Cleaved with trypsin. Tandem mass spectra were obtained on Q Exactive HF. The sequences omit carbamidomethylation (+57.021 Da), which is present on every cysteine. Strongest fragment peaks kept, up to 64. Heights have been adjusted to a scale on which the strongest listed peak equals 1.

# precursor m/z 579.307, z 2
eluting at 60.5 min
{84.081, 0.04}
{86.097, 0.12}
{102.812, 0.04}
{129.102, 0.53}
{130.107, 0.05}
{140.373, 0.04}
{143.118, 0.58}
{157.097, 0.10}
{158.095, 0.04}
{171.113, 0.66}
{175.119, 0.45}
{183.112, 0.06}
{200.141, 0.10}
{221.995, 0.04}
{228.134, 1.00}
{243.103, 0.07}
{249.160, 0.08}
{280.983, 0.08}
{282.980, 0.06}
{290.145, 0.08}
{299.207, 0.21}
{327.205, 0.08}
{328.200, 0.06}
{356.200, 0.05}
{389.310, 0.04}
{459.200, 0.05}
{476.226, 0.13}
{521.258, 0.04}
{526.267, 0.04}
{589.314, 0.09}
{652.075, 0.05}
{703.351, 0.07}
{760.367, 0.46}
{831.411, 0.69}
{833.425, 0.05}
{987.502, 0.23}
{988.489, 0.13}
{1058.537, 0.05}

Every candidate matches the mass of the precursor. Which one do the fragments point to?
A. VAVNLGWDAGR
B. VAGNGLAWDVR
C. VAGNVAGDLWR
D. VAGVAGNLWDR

D = VAGVAGNLWDR. Matched b and y ions by option: 4 for A, 5 for B, 6 for C and 12 for D.

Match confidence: 0.99
Assigned peaks: 86.097 -> imm(L/I); 129.102 -> int. GV-CO; 130.107 -> int. GV-CO iso1; 143.118 -> a2; 157.097 -> int. GV; 158.095 -> y1-NH3; 171.113 -> b2; 175.119 -> y1; 200.141 -> a3; 228.134 -> b3; 290.145 -> y2; 299.207 -> a4; 327.205 -> b4; 459.200 -> y3-NH3; 476.226 -> y3; 521.258 -> y10-NH3++; 589.314 -> y4; 703.351 -> y5; 760.367 -> y6; 831.411 -> y7; 987.502 -> y9; 1058.537 -> y10